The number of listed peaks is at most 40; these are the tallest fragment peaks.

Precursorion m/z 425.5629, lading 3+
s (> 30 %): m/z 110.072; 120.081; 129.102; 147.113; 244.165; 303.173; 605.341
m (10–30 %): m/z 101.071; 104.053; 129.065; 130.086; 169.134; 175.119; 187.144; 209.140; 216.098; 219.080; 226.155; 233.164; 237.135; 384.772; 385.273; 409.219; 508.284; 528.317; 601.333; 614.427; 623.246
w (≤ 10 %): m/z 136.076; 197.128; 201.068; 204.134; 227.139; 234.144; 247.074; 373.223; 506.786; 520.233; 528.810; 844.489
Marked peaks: 101.071: immonium Q, 120.081: immonium F, 129.102: y1-18, 130.086: y1-17, 147.113: y1, 216.098: b2, 226.155: y2-18, 227.139: y2-17, 244.165: y2, 373.223: int. PFK, 601.333: int. PFKLD, 844.489: y7
Putative peptide: TNSQPFKLDPK - 0.90
Modifications: none
Molecular formula: C57H91N15O18
Calculated mass: 1273.6667 Da
Error: +0.2 ppm
Intensity explained: 46%
Bonds covered: 4 of 10
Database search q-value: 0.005
Stretches of unproven order: T1-N2, S3-Q4, P5-D9

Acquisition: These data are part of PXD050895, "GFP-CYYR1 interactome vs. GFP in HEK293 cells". Sample organism: Homo sapiens. Experimental condition: strain: HEK293; material: cell lysate; extract: GFP-Trap affinity pull-down. Protease used: trypsin. Instrument = Q Exactive HF-X; fragmentation = HCD.